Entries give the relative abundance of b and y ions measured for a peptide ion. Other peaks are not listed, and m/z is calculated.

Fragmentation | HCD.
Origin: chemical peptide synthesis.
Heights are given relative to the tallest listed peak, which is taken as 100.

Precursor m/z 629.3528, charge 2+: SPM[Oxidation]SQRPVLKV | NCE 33
118.086 3 y1
185.092 23 b2
246.181 81 y2
332.127 5 b3
359.265 17 y3
400.690 5 b7²⁺
419.159 5 b4
450.224 29 b8²⁺
506.766 15 b9²⁺
537.310 9 y9²⁺
555.386 8 y5
570.813 18 b10²⁺
585.837 37 y10²⁺
703.319 21 b6
711.488 13 y6
839.546 15 y7
899.440 45 b8
926.578 51 y8
1012.524 100 b9
1073.614 22 y9

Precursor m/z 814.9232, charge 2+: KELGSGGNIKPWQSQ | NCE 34
147.076 42 y1
234.108 32 y2
258.145 27 b2
362.167 32 y3
371.229 31 b3
372.188 4 b8²⁺
428.250 11 b4
515.282 11 b5
541.304 6 b11²⁺
548.246 8 y4
572.304 7 b6
629.325 7 b7
634.343 4 b12²⁺
645.299 100 y5
686.354 3 y13²⁺
741.889 6 b14²⁺
743.368 32 b8
750.876 3 y14²⁺
773.394 35 y6
856.452 48 b9
886.478 6 y7
984.547 38 b10
1057.542 4 y9
1081.600 1 b11
1114.564 7 y10
1201.596 4 y11
1258.617 13 y12
1267.679 7 b12
1371.702 7 y13

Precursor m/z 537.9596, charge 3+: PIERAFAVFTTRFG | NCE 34
211.144 6 b2
223.108 3 y2
248.648 2 b4²⁺
284.166 5 b5²⁺
357.700 18 b6²⁺
364.690 3 y6²⁺
393.219 32 b7²⁺
442.753 5 b8²⁺
480.257 30 y4
496.288 3 b4
516.287 1 b9²⁺
567.325 6 b5
581.304 81 y5
617.335 2 b11²⁺
636.846 6 y11²⁺
701.367 48 y12²⁺
714.393 19 b6
728.373 100 y6
757.909 57 y13²⁺
785.430 85 b7
827.441 18 y7
884.499 33 b8
898.478 7 y8
1031.567 3 b9
1045.547 1 y9
1116.584 2 y10

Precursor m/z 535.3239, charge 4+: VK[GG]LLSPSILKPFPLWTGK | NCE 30
147.113 5 y1
204.134 15 y2
246.134 3 y4²⁺
284.694 2 b4²⁺
305.182 20 y3
328.211 8 b5²⁺
342.214 9 b2
351.203 18 y6²⁺
376.737 2 b6²⁺
420.253 2 b7²⁺
455.298 16 b3
473.263 11 y8²⁺
491.261 45 y4
495.294 100 y13³⁺
512.317 3 b13³⁺
524.305 7 y14³⁺
537.311 18 y9²⁺
568.382 29 b4
593.853 11 y10²⁺
604.345 15 y5
645.911 3 b11²⁺
650.395 18 y11²⁺
655.414 49 b5
680.407 3 y17³⁺
693.911 61 y12²⁺
701.398 37 y6
719.445 26 b12²⁺
742.437 52 y13²⁺
785.953 10 y14²⁺
824.513 2 b14²⁺
839.499 6 b7
842.495 1 y15²⁺
848.466 4 y7
945.519 59 y8
952.583 2 b8
1065.667 3 b9
1073.614 7 y9
1186.698 2 y10